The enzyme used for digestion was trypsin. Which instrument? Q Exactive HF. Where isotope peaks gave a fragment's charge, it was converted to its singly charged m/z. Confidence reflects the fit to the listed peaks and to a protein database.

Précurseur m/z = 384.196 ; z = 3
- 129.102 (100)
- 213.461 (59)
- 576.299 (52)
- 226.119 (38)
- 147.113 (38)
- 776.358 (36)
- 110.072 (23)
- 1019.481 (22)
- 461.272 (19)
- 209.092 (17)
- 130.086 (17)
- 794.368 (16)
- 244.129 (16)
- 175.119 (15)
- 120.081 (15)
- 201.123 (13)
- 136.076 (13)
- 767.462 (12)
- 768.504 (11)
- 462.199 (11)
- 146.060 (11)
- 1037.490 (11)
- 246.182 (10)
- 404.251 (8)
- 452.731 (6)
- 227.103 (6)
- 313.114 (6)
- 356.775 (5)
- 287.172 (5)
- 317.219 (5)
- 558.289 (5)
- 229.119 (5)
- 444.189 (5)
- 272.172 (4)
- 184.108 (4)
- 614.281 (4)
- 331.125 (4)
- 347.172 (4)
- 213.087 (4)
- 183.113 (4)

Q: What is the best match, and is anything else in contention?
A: IDKW[+31.9898]DGSAVK - 90%

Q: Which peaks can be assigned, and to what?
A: y1 (147.113); y2 (246.182); y3 (317.219); y4 (404.251); y5 (461.272); y6 (576.299); y7 (794.368); y9 (1037.490); b2 (229.119); y1-H2O (129.102); y1-NH3 (130.086); y6-H2O (558.289); y7-H2O (776.358); y8-H2O++ (452.731); y9-H2O (1019.481); a2 (201.123); DGSA internal (331.125); DKW[+31.9898] internal (462.199)

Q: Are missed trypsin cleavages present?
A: It contains 1, located after K3.

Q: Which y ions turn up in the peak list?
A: y1, y2, y3, y4, y5, y6, y7 and y9.

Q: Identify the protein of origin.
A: Signal peptidase complex subunit 2 (SPCS2, Q15005), residues 48 to 57.

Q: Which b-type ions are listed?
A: b2.